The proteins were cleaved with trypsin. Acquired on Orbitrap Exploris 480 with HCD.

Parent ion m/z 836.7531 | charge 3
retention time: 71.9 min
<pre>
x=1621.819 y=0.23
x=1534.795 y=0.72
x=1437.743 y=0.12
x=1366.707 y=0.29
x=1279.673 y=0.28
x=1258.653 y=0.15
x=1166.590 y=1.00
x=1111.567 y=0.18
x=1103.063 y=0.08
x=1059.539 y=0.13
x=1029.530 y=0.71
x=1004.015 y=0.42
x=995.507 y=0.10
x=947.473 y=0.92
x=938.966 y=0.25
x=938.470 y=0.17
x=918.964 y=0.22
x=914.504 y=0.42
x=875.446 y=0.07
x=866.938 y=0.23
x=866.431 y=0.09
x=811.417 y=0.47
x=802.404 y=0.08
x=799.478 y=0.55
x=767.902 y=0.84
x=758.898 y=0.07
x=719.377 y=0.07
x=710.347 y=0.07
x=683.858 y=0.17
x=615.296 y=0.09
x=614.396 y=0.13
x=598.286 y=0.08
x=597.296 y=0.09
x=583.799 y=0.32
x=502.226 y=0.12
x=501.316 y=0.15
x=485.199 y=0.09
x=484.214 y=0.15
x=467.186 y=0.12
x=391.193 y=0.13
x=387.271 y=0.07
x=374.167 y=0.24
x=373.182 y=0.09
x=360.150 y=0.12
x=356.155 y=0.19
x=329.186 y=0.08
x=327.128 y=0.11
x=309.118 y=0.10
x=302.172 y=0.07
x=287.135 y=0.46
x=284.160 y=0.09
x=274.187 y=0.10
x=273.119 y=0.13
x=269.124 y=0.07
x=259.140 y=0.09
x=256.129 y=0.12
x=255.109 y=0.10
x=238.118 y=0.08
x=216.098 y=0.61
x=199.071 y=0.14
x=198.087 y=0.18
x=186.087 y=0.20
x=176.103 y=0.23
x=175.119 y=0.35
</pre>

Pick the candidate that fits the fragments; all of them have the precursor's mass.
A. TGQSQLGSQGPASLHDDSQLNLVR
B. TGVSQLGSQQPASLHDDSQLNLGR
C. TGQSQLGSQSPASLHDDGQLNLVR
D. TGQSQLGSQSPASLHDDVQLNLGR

C.

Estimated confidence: 99%
Fragment ions: y1 175.12; internal GQ 186.09; internal QS-H2O 198.09; internal QS 216.10; internal SPA-H2O 238.12; internal GQS-H2O 255.11; internal SPA 256.13; a3 259.14; b3-H2O 269.12; internal GQS 273.12; y2 274.19; b3 287.14; b4-H2O 356.16; internal GSQS 360.15; b4 374.17; y3 387.27; b5-H2O 484.21; b5-NH3 485.20; y4 501.32; b5 502.23; y10^2 583.80; b6-H2O 597.30; b6-NH3 598.29; y5 614.40; y12^2 683.86; y13^2 719.38; y14-H2O^2 758.90; y14^2 767.90; y7 799.48; y15^2 811.42; y16-NH3^2 866.94; y16^2 875.45; y8 914.50; y17^2 918.96; y18-H2O^2 938.47; y18-NH3^2 938.97; y18^2 947.47; y19-NH3^2 995.51; y19^2 1004.02; y9 1029.53; y20-NH3^2 1059.54; y21^2 1111.57; y10 1166.59; y11 1279.67; y12 1366.71; y13 1437.74; y14 1534.80; y15 1621.82